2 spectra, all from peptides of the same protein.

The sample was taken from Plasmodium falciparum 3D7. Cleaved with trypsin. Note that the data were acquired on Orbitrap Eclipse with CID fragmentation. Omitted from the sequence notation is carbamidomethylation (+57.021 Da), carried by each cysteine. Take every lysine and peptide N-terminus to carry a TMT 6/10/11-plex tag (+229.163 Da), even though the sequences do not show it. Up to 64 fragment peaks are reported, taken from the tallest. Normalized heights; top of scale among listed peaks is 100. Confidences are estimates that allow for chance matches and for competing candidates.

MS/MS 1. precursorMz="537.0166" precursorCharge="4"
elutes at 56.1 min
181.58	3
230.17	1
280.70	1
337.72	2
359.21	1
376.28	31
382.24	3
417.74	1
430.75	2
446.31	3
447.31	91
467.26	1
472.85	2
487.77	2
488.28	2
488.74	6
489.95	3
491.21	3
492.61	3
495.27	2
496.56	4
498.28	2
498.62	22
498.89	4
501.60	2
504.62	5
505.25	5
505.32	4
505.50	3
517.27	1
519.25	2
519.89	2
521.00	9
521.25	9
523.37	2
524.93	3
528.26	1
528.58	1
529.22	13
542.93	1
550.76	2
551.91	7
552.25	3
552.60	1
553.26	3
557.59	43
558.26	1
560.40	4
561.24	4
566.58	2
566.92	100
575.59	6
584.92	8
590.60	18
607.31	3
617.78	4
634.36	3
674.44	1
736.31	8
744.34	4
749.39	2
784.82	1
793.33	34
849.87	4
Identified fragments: 376.28 [y1+ +K]; 447.31 [y2+ +A]; 560.40 [y3+ +I]; 280.70 [y3++]; 674.44 [y4+ +N]; 337.72 [y4++]; 417.74 [y5++ +C]; 736.31 [b9++]; 491.21 [b9+++]; 793.33 [b10++ +N]; 529.22 [b10+++]; 849.87 [b11++ +I]; 566.92 [b11+++]; 590.60 [b12+++ +A]; 467.26 [b6-H3PO4++]; 550.76 [b7-H3PO4++]; 744.34 [b10-H3PO4++]; 784.82 [b10-NH3++]; 230.17 [cleaved tag]
Top hit: NRNHT[+79.9663]VS[+79.9663]LCNIAK
ID confidence: firm

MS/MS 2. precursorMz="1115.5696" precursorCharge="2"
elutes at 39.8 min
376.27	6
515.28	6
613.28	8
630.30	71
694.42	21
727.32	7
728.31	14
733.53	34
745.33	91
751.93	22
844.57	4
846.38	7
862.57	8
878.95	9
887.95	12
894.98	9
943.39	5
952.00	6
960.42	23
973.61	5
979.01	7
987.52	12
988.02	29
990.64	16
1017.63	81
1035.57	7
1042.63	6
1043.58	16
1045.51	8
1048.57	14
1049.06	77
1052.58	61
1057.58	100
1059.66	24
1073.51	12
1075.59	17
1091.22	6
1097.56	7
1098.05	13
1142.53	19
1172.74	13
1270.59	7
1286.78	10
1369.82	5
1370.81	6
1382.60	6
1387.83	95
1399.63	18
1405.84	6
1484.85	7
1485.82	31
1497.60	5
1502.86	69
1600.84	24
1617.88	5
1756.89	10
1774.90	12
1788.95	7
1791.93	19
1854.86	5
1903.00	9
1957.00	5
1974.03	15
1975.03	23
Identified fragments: 376.27 [y1+ +K]; 733.53 [y2+ +K]; 862.57 [y3+ +E]; 990.64 [y4+ +Q]; 1485.82 [y8+]; 1600.84 [y9+ +D]; 515.28 [b3+ +NGN]; 630.30 [b4+ +D]; 745.33 [b5+ +D]; 846.38 [b6+ +T]; 960.42 [b7+ +N]; 1073.51 [b8+ +L]; 1497.60 [b11+ +S[+79.9663]QE]; 1854.86 [b12+ +K]; 844.57 [y3-H2O+]; 973.61 [y4-NH3+]; 1059.66 [y5-H3PO4+]; 1172.74 [y6-H3PO4+]; 1286.78 [y7-H3PO4+]; 1387.83 [y8-H3PO4+]; 694.42 [y8-H3PO4++]; 1502.86 [y9-H3PO4+]; 751.93 [y9-H3PO4++]; 1617.88 [y10-H3PO4+]; 1788.95 [y12-H3PO4+]; 894.98 [y12-H3PO4++]; 613.28 [b4-NH3+]; 727.32 [b5-H2O+]; 728.31 [b5-NH3+]; 943.39 [b7-NH3+]; 1142.53 [b9-H3PO4+]; 1270.59 [b10-H3PO4+]; 1399.63 [b11-H3PO4+]; 1756.89 [b12-H3PO4+]; 878.95 [b12-H3PO4++]; 1045.51 [a8+]
Top hit: NGNDDTNLS[+79.9663]QEKK
ID confidence: firm

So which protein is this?
Pv-fam-g protein (PF3D7_1455300, Q8IKS5).

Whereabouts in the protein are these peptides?
NGNDDTNLSQEKK (52-64), NRNHTVSLCNIAK (70-82).

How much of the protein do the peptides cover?
Of 610 residues, they cover 26 (4%).